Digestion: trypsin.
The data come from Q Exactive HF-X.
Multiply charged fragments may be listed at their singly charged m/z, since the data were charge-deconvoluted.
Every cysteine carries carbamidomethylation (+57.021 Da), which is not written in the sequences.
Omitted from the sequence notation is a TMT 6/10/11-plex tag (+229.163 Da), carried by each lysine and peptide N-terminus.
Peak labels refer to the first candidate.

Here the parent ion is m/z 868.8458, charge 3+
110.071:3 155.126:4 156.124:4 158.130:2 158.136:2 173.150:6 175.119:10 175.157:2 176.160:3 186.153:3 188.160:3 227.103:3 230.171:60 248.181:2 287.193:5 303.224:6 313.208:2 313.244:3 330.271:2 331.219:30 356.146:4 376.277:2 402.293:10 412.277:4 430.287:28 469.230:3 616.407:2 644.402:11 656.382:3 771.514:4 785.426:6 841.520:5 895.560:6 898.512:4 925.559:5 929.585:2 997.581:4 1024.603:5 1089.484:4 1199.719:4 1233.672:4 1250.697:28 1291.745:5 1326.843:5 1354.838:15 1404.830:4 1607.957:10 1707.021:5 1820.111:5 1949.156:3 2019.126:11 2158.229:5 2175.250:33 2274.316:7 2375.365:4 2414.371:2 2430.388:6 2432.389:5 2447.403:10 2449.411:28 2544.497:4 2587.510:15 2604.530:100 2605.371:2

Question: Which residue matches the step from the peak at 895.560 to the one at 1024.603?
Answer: The observed gap, 129.043, agrees with the residue mass of glutamate (E), 129.043.

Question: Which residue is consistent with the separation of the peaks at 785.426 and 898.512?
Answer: The step is 113.086; leucine or isoleucine (L/I) has residue mass 113.084 and matches it.

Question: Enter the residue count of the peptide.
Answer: Number of residues: 16.

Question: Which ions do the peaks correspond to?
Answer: 175.119 is y1 +R, 895.560 is y5, 1024.603 is y6 +E, 1250.697 is y8 +PE, 1607.957 is y9 +K, 1707.021 is y10 +V, 1820.111 is y11 +L, 1949.156 is y12 +E, 2175.250 is y14 +PE, 2274.316 is y15 +V, 331.219 is b1 +T, 430.287 is b2 +V, 656.382 is b4 +PE, 785.426 is b5 +E, 898.512 is b6 +L, 997.581 is b7 +V, 1354.838 is b8 +K, 1233.672 is y8-NH3, 2158.229 is y14-NH3, 412.277 is b2-H2O, 303.224 is a1, 402.293 is a2, 1326.843 is a8, 2604.530 is parent, 356.146 is internal PEE, 469.230 is internal PEEL, 925.559 is internal PEELVK, 230.171 is cleaved tag

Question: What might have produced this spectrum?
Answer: TVPEELVKPEELSKYR
Match confidence: confident, 99%

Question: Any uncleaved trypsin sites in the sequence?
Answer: No cut occurred after K14, so the count is 1.